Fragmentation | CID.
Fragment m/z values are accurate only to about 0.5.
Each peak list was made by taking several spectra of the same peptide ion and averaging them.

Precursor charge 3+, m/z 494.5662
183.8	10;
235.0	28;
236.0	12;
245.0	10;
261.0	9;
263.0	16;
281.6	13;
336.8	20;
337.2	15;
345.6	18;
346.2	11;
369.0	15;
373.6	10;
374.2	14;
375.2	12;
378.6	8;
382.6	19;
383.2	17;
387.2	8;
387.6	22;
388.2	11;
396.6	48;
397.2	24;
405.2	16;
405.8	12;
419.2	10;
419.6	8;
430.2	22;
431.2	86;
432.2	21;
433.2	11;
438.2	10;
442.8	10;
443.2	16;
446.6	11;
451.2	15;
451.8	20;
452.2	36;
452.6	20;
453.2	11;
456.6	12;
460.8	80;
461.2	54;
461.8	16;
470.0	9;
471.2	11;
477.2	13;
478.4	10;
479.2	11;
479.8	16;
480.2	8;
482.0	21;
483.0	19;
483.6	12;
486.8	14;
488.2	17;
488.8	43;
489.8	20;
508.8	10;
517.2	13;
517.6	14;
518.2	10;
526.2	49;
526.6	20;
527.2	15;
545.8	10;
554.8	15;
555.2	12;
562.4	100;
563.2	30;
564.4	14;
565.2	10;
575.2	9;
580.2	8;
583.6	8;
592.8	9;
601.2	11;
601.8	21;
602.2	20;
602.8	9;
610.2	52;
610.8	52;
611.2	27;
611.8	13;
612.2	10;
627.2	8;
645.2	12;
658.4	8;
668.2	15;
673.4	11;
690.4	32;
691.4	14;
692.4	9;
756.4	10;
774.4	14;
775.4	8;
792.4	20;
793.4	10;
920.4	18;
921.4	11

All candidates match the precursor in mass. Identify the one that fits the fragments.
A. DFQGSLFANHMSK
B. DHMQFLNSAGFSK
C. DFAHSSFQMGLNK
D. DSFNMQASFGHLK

C, peptide DFAHSSFQMGLNK. Counting the matched b and y ions gives 5 for A, 5 for B, 22 for C and 4 for D.

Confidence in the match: 99%
Matched peaks: 263.0 = b2; 374.2 = y3; 396.6 = b7^2; 419.6 = y7^2; 431.2 = y4; 432.2 = y4 M+1; 460.8 = b8^2; 471.2 = b4; 488.8 = precursor-H2O^3; 526.2 = b9^2; 554.8 = b10^2; 562.4 = y5; 610.2 = y11^2; 645.2 = b6; 690.4 = y6; 691.4 = y6 M+1; 792.4 = b7; 793.4 = b7 M+1; 920.4 = b8; 921.4 = b8 M+1